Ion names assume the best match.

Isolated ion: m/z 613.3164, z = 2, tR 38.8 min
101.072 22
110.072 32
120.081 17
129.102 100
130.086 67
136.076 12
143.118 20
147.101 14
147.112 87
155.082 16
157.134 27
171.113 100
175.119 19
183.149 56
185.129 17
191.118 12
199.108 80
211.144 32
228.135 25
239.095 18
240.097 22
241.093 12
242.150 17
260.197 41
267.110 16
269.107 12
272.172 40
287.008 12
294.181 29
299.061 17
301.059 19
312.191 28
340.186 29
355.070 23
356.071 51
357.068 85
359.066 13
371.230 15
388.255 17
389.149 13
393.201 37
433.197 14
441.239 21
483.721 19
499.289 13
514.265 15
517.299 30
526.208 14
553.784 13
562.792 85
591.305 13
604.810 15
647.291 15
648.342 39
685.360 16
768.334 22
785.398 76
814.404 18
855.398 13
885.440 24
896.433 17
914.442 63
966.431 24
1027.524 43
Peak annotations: imm Q (101.072), imm H (110.072), y1-H2O (129.102), y1-NH3 (130.086), y1 (147.112), a2 (171.113), internal PL-CO (183.149), b2 (199.108), internal PL (211.144), internal QL (242.150), y2 (260.197), internal EH (267.110), internal HM (269.107), b3-H2O (294.181), b3 (312.191), internal PLE (340.186), y3-NH3 (371.230), y3 (388.255), internal MEQ (389.149), y6++ (393.201), b4 (441.239), b8++ (483.721), y4-H2O (499.289), y8++ (514.265), y4 (517.299), internal HMEQ (526.208), y9-H2O++ (553.784), y9++ (562.792), y5 (648.342), y6 (785.398), y7-H2O (896.433), y7 (914.442), b8 (966.431), y8 (1027.524)
Possible identities:
- TPLEHMEQLK, 99%
PTMs: none
Calculated mass: 1224.6173 Da
Error: +0.8 ppm
Intensity explained: 67%
Backbone bonds with an ion: 9 of 9
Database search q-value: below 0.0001
Precursor neutral mass: 1224.618 Da
Order not fixed by the main ion series: none

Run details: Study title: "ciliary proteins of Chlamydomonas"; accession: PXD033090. Species sampled: Chlamydomonas reinhardtii. Protein digestion was performed with trypsin. These are HCD spectra acquired on Q Exactive HF.